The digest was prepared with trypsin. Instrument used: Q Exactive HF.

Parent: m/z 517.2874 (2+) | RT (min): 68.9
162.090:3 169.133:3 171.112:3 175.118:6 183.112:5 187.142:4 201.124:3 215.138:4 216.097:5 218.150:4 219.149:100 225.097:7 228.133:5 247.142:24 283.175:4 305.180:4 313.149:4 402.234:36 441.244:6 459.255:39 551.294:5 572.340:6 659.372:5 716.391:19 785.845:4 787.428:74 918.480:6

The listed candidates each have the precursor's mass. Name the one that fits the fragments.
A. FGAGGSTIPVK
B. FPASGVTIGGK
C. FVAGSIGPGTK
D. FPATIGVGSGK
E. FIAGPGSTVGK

C, that is, FVAGSIGPGTK. The b and y ions that match come to 0 for A, 0 for B, 8 for C, 0 for D and 0 for E.

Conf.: 99%
Ions assigned:
171.112 → int. VA
183.112 → int. SI-H2O
201.124 → int. SI
216.097 → int. AGS
219.149 → a2
228.133 → int. VAG
247.142 → b2
305.180 → y3
313.149 → int. GPGT
402.234 → y4
441.244 → y5-H2O
459.255 → y5
572.340 → y6
659.372 → y7
716.391 → y8
787.428 → y9